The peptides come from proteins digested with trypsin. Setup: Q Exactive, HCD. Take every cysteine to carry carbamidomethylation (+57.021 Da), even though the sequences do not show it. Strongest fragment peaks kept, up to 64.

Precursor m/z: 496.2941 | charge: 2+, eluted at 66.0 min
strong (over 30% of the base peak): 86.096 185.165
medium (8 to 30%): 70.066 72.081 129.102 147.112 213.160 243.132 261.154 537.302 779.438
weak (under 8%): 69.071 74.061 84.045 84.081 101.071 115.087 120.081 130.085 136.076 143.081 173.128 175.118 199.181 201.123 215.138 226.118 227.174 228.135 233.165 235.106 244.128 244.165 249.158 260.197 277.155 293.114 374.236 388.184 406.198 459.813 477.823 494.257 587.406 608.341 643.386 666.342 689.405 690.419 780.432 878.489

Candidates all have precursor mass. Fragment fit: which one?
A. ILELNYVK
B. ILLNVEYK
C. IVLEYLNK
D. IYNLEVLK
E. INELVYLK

Candidate C: IVLEYLNK. Ion types: b and y; matched: 3 for A, 3 for B, 8 for C, 4 for D and 4 for E.

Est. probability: 99%
Annotation:
147.112 → y1
261.154 → y2
374.236 → y3
537.302 → y4
666.342 → y5
779.438 → y6
878.489 → y7
213.160 → b2
129.102 → y1-H2O
130.085 → y1-NH3
244.128 → y2-NH3
185.165 → a2
215.138 → LE-CO internal
228.135 → LN internal
243.132 → LE internal
249.158 → YL-CO internal
277.155 → YL internal
293.114 → EY internal
388.184 → LEY-H2O internal
406.198 → LEY internal
72.081 → immonium V
84.045 → immonium E-H2O
84.081 → immonium K-NH3
86.096 → immonium L/I
136.076 → immonium Y